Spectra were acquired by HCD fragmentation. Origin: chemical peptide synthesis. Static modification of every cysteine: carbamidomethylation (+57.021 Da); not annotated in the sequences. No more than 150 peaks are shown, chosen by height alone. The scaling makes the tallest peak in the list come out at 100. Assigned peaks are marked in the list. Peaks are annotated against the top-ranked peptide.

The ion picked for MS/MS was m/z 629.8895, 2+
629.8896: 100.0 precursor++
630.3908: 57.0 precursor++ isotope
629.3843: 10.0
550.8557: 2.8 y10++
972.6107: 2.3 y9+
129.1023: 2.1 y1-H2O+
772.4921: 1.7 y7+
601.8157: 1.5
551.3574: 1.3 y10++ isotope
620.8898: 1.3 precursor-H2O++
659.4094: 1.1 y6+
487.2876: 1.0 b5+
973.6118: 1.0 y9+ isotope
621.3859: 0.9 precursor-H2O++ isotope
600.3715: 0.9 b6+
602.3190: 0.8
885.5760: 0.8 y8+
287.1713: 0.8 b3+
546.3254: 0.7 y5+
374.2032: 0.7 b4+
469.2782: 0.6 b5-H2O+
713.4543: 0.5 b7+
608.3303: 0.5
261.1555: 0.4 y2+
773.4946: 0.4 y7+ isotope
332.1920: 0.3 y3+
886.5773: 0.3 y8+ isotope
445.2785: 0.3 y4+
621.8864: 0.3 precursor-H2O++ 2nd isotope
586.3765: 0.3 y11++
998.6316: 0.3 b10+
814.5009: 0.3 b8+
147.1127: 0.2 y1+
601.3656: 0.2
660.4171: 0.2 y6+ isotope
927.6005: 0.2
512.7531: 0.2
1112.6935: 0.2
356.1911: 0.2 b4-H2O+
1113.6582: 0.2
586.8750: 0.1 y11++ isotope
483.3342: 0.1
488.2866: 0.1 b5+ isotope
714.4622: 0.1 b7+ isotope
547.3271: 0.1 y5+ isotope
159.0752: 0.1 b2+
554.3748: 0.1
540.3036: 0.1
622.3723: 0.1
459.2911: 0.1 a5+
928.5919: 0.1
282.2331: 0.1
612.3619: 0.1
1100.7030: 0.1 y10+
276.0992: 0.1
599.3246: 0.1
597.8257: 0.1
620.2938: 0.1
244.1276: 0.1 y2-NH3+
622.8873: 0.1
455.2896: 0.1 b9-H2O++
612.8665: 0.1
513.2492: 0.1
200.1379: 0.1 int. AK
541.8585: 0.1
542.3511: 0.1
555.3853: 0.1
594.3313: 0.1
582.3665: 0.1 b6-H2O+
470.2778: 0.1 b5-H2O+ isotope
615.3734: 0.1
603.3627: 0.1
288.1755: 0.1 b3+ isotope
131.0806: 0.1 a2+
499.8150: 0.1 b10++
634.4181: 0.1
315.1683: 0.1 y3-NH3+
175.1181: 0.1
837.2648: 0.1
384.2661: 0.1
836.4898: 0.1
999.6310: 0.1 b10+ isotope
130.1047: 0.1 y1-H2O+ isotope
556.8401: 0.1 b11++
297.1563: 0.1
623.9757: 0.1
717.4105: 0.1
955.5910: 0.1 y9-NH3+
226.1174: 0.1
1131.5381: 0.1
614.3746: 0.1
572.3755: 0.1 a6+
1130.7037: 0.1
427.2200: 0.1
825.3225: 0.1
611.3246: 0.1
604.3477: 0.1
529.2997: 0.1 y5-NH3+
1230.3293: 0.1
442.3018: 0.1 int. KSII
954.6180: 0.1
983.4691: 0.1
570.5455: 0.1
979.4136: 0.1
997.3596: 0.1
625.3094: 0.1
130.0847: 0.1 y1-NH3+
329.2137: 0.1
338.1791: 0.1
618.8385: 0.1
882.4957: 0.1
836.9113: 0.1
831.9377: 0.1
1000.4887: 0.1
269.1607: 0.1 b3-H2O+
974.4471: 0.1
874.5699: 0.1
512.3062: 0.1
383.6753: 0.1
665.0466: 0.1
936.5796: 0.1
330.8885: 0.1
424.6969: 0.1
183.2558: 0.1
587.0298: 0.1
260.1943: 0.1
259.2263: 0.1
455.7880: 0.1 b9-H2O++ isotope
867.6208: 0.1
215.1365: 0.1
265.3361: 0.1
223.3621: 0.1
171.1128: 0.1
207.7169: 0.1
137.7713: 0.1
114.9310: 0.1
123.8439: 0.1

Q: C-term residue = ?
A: K, that is, lysine.

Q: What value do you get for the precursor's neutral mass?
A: The m/z less the proton mass (1.00728), all multiplied by 2, is 1257.764 Da.

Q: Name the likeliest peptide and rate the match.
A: SAKSIIITLANK (confident, 99%)

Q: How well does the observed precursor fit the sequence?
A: Error -0.9 ppm vs. calculated m/z 629.8901.